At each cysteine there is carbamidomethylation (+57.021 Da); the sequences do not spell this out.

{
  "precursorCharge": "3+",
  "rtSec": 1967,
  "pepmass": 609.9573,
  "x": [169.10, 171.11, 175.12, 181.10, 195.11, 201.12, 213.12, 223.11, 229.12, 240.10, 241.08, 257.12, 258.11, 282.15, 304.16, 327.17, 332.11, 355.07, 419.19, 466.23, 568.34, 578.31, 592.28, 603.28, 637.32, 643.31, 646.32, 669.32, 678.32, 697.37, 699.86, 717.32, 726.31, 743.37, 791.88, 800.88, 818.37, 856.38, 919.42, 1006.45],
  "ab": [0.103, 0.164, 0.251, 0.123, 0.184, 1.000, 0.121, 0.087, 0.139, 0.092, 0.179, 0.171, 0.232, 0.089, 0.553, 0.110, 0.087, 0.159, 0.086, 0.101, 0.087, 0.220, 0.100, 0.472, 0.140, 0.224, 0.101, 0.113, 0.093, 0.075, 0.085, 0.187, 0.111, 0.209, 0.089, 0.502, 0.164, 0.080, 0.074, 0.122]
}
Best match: ESDVSHAKPAVSM(ox)PTQQ [about even, 60%]
Measured neutral mass: 1826.850 Da
Marked peaks: y(2)-H2O = 257.12; y(2)-NH3 = 258.11; b(3) = 332.11; b(8)-NH3^2+ = 419.19; b(13)-H2O^2+ = 669.32; b(13)^2+ = 678.32; b(7) = 726.31

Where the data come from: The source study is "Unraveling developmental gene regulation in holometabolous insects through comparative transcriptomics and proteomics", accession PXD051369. This one is from Bombyx mori. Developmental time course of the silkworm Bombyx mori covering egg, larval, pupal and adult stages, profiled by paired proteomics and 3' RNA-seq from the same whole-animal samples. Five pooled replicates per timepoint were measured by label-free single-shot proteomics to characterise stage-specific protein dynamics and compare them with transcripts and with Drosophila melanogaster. Sample conditions: material: whole animal; time: pupa, day 3 post-pupation; stage: pupa. The protease here was trypsin. Note that the data were acquired on Orbitrap Exploris 480 with HCD fragmentation.